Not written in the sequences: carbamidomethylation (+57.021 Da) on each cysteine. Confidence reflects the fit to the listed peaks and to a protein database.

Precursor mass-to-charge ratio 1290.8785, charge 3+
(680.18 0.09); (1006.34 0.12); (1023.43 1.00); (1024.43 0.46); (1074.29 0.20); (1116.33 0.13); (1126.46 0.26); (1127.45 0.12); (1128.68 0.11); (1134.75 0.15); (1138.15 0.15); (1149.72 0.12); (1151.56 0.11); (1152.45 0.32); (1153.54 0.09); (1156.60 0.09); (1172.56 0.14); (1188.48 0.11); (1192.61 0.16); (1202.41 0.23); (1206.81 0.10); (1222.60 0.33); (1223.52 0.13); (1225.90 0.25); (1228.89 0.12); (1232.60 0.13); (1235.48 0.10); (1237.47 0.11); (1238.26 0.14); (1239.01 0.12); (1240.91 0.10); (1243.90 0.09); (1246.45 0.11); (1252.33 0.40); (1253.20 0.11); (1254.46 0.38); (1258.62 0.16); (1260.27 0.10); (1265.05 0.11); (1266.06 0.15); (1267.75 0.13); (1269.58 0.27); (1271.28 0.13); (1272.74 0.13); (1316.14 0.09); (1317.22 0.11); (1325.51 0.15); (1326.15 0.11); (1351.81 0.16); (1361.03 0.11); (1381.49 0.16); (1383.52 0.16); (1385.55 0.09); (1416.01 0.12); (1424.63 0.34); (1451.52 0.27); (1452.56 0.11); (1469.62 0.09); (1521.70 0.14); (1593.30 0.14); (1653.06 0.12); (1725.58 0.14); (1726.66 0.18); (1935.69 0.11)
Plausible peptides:
- SVAYEEESQFVQAEQGETDDGDAYAQPEETYGEAK (0.60)
Neutral mass: 3869.614 Da
Peak annotations: y9+ or b9+ (1023.43), y10+ (1151.56), b10-H2O+ (1152.45), b10-H2O+ 13C (1153.54), y11+ (1222.60), y11+ 13C (1223.52), y23++ (1237.47), b11+ (1269.58), b24-H2O++ (1316.14), b24++ (1325.51), b25++ (1361.03), y12+ (1385.55), y26++ or b26++ (1424.63), b29-H2O++ (1593.30), y16-NH3+ (1726.66)

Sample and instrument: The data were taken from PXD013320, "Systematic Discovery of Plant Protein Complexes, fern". The sample derives from Ceratopteris richardii. The sample: run type: fraction series; material: frond extract; extract: native extract, size exclusion chromatography. The proteins underwent trypsin digestion. Source instrument: Orbitrap Fusion. Expect fragment mass errors of up to 0.5 m/z.